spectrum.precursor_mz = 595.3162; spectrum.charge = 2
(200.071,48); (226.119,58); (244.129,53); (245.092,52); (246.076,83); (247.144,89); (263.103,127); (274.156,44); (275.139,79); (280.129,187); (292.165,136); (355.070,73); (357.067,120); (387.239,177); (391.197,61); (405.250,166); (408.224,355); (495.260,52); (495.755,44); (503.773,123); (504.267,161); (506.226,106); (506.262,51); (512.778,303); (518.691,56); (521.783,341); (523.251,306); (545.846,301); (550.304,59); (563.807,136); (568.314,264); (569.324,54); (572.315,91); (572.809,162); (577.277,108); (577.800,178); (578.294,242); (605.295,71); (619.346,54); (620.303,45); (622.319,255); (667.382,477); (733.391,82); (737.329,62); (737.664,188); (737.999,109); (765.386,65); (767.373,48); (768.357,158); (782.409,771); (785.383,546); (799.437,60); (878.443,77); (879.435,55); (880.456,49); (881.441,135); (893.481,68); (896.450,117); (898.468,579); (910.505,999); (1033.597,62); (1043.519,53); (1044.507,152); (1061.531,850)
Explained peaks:
m/z 280.129: y2
m/z 408.224: y3
m/z 523.251: y4
m/z 622.319: y5
m/z 785.383: y6
m/z 898.468: y7
m/z 1061.531: y8
m/z 292.165: b2
m/z 405.250: b3
m/z 568.314: b4
m/z 667.382: b5
m/z 782.409: b6
m/z 910.505: b7
m/z 512.778: b8²⁺
m/z 263.103: y2-NH3
m/z 391.197: y3-NH3
m/z 506.226: y4-NH3
m/z 605.295: y5-NH3
m/z 767.373: y6-H2O
m/z 768.357: y6-NH3
m/z 880.456: y7-H2O
m/z 881.441: y7-NH3
m/z 1043.519: y8-H2O
m/z 1044.507: y8-NH3
m/z 274.156: b2-H2O
m/z 275.139: b2-NH3
m/z 387.239: b3-H2O
m/z 550.304: b4-H2O
m/z 765.386: b6-NH3
m/z 893.481: b7-NH3
m/z 503.773: b8-H2O²⁺
m/z 504.267: b8-NH3²⁺
m/z 244.129: int DK
m/z 506.262: int YVDK
Peptide candidates:
1. KYLYVDKNF (confidence 0.99)
Modified residues: none
Calculated mass: 1188.6179 Da
Precursor error: -0.1 ppm
Explained intensity: 72%
Bond coverage: 8 of 8
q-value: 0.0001
Protein: Myosin-9 (MYH9, P35579)
Residues: 8-16
Protein's organism: Homo sapiens
Precursor neutral mass: 1188.618 Da
Order not fixed by the main ion series: none

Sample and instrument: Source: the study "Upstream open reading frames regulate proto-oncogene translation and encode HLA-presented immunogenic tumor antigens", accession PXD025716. Species sampled: Homo sapiens. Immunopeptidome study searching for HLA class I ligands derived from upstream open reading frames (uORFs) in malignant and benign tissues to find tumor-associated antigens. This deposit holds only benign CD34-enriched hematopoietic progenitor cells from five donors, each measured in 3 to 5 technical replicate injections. Sample conditions: material: CD34-enriched hematopoietic progenitor cells from mobilized blood; clinical group: benign (no hematological malignancy); extract: HLA class I peptides (W6/32 immunoaffinity); method: nano-LC-MS/MS, Orbitrap Fusion Lumos, CID, positive. These are peptides measured without any protease digest. Ion dissociation was performed by CID.